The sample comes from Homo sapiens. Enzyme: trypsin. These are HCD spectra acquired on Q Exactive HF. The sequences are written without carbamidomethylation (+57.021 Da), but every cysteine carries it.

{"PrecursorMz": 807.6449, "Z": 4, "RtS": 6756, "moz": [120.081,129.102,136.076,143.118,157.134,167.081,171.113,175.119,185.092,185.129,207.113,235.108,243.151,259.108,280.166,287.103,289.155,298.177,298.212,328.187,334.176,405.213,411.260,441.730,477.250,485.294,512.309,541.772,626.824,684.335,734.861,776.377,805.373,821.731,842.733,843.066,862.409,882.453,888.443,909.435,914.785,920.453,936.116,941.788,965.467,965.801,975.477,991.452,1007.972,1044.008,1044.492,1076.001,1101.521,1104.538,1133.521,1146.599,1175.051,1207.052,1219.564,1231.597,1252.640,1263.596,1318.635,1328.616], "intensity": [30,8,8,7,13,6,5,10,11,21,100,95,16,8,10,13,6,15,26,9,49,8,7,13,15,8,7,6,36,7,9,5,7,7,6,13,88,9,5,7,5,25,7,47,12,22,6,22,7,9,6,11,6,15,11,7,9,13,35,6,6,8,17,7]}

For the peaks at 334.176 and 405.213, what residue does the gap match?
Measured gap 71.037 versus residue mass 71.037: a match to alanine (A).

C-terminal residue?
Arginine (R)

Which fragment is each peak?
- 120.081: imm(F)
- 143.118: int. VA-CO
- 167.081: int. PS-H2O
- 171.113: int. VA
- 175.119: y1
- 185.092: int. PS
- 207.113: a2
- 235.108: b2
- 243.151: y4²⁺
- 280.166: int. PSI-H2O
- 298.177: int. PSI
- 334.176: b3
- 405.213: b4
- 411.260: int. PSIL
- 441.730: y9²⁺
- 477.250: y10²⁺
- 485.294: y4
- 541.772: y11²⁺
- 626.824: y13²⁺
- 684.335: y14²⁺
- 734.861: y15²⁺
- 842.733: y24³⁺
- 843.066: y24³⁺ 13C
- 882.453: y9
- 909.435: y26³⁺
- 941.788: y27³⁺
- 965.467: y28³⁺
- 965.801: y28³⁺ 13C
- 1007.972: b19-H2O²⁺
- 1044.008: y21-CH4SO²⁺
- 1076.001: y21²⁺
- 1101.521: y22-CH4SO²⁺
- 1133.521: y22²⁺
- 1175.051: y23-CH4SO²⁺
- 1207.052: y23²⁺
- 1231.597: y24-CH4SO²⁺
- 1252.640: y13
- 1263.596: y24²⁺

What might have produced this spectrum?
  SFVAPSILFDHNNAVM[Oxidation]TDGLEAPGAGDRPGR	high